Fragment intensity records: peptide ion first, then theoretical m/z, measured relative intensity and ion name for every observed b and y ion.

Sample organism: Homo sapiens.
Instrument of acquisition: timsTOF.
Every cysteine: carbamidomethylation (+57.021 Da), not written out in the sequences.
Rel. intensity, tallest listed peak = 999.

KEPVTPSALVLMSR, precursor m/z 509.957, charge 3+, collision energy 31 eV
	393.191[999] [y3]
	454.266[505] [b4]
	506.276[410] [y4]
	555.314[309] [b5]
	605.344[333] [y5]
	718.428[518] [y6]
	739.398[220] [b7]
	789.465[505] [y7]
	810.436[452] [b8]
	876.497[767] [y8]
	923.520[285] [b9]
	973.550[452] [y9]

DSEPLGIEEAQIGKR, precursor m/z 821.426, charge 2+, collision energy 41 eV
	303.214[490] [y2]
	360.235[999] [y3]
	429.162[823] [b4]
	542.246[500] [b5]
	601.378[558] [y5]
	672.415[862] [y6]
	712.351[803] [b7]
	801.458[411] [y7]
	930.500[754] [y8]
	1100.606[431] [y10]
	1169.532[353] [b11]
	1310.743[450] [y12]

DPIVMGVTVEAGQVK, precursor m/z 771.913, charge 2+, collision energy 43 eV
	213.087[685] [b2]
	326.171[999] [b3]
	425.239[478] [b4]
	431.261[328] [y4]
	502.298[864] [y5]
	556.280[290] [b5]
	613.301[275] [b6]
	631.341[314] [y6]
	712.370[246] [b7]
	730.409[338] [y7]
	831.457[492] [y8]
	930.525[246] [y9]
	987.547[782] [y10]
	1118.587[425] [y11]
	1217.656[463] [y12]

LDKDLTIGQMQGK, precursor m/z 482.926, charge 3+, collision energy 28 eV
	204.134[586] [y2]
	332.193[579] [y3]
	381.202[731] [y7^2]
	463.233[999] [y4]
	472.240[434] [b4]
	585.324[782] [b5]
	591.292[558] [y5]
	609.829[659] [y11^2]
	648.313[869] [y6]
	667.343[622] [y12^2]
	686.372[717] [b6]
	761.397[528] [y7]
	799.456[384] [b7]
	856.477[731] [b8]
	862.445[159] [y8]
	984.536[413] [b9]

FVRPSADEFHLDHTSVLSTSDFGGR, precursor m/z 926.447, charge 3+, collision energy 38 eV
	403.245[304] [b3]
	436.230[243] [y4]
	593.786[304] [b10^2]
	650.328[999] [b11^2]
	658.367[304] [b6]
	682.334[533] [y13^2]
	707.841[668] [b12^2]
	796.389[614] [y15^2]
	826.369[587] [y8]
	826.894[479] [b14^2]
	870.410[702] [b15^2]
	939.453[236] [y9]
	976.487[533] [b17^2]
	1020.003[324] [b18^2]
	1186.564[412] [b10]

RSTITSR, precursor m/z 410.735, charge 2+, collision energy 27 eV
	262.151[245] [y2]
	345.188[228] [b3]
	363.199[218] [y3]
	458.272[494] [b4]
	476.283[331] [y4]
	559.320[348] [b5]
	577.330[460] [y5]
	646.352[494] [b6]
	664.362[999] [y6]

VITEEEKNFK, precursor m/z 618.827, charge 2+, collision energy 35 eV
	294.181[688] [y2]
	314.207[999] [b3]
	408.224[511] [y3]
	536.319[666] [y4]
	665.362[355] [y5]
	701.335[744] [b6]
	794.404[300] [y6]
	923.447[466] [y7]
	943.473[400] [b8]
	1024.495[511] [y8]
	1137.579[488] [y9]

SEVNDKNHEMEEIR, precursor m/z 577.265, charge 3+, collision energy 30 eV
	175.119[609] [y1]
	288.203[459] [y2]
	472.219[370] [y7^2]
	527.233[581] [b9^2]
	545.220[999] [b5]
	546.288[322] [y4]
	593.288[568] [y9^2]
	677.329[301] [y5]
	707.823[226] [y11^2]
	757.357[637] [y12^2]
	806.371[650] [y6]
	924.417[164] [b8]
	943.430[280] [y7]
	1057.473[137] [y8]

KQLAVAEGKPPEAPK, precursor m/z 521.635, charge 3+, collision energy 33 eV
	315.203[409] [y3]
	319.679[548] [y6^2]
	370.245[590] [b3]
	412.237[319] [y8^2]
	441.282[999] [b4]
	540.350[632] [b5]
	541.298[788] [y5]
	611.388[277] [b6]
	638.351[879] [y6]
	653.872[301] [y13^2]
	660.370[349] [b13^2]
	717.901[559] [y14^2]
	740.430[445] [b7]
	766.446[403] [y7]
	797.452[403] [b8]
	823.467[295] [y8]
	952.510[638] [y9]
	1023.547[518] [y10]
	1122.615[541] [y11]
	1193.652[180] [y12]

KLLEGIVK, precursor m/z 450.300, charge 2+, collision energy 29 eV
	246.181[462] [y2]
	359.265[537] [y3]
	416.287[619] [y4]
	484.313[477] [b4]
	541.334[999] [b5]
	545.329[626] [y5]
	654.419[67] [b6]
	658.413[380] [y6]
	753.487[462] [b7]
	771.497[708] [y7]